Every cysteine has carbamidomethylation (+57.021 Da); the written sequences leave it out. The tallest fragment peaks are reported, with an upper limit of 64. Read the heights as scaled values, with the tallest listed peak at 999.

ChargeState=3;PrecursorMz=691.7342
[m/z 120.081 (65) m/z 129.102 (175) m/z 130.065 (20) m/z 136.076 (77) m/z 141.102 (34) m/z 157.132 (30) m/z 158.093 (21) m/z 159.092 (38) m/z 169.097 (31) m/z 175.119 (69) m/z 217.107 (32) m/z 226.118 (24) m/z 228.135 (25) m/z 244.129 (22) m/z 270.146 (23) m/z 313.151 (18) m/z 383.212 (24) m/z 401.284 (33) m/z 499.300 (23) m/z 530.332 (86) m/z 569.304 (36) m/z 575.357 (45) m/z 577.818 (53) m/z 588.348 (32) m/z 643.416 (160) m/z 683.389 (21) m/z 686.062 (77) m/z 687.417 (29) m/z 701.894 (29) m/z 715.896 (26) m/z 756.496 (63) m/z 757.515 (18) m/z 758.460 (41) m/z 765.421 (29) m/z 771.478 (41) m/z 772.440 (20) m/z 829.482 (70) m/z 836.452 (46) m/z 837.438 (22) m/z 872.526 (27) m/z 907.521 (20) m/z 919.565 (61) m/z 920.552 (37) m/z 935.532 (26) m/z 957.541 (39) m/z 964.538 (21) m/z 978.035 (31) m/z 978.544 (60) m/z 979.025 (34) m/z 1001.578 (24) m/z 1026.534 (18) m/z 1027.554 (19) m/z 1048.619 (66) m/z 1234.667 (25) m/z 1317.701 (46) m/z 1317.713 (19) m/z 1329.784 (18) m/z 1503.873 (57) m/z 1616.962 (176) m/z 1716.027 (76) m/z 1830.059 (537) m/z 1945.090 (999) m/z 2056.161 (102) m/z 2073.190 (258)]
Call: KDNVIRLWEYLLELLR, near certain
Theoretical neutral mass: 2072.1782 Da | Precursor mass error: +1.2 ppm | Share of listed intensity explained: 69% | Bond coverage: 13 of 15 | Protein: Spectrin beta chain, non-erythrocytic 1 (SPTBN1, Q01082) | Taxon: Homo sapiens | Precursor neutral mass: 2072.181 Da
Explained peaks: imm(Y) (136.076) | y1-NH3 (158.093) | imm(W) (159.092) | y1 (175.119) | b2-H2O (226.118) | b2 (244.129) | y3 (401.284) | y4 (530.332) | b9-NH3++ (569.304) | b9++ (577.818) | y5 (643.416) | precursor-NH3+++ (686.062) | b11++ (715.896) | y6 (756.496) | b12++ (772.440) | y7 (919.565) | y15-NH3++ (964.538) | y8 (1048.619) | y9 (1234.667) | b10 (1317.701) | y11 (1503.873) | y12 (1616.962) | y13 (1716.027) | y14 (1830.059) | y15 (1945.090) | precursor (2073.190)

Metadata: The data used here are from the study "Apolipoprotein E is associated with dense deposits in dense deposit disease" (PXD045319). The sample was obtained from Homo sapiens. The study compares the glomerular proteome of two forms of C3 glomerulopathy, dense deposit disease and C3 glomerulonephritis, to explain why deposits appear dense only in dense deposit disease. Glomeruli were laser-microdissected from kidney biopsies of patient cases and controls and analysed by label-free LC-MS/MS. Experimental condition: material: laser-microdissected glomeruli (FFPE kidney biopsy). The digesting enzyme was trypsin.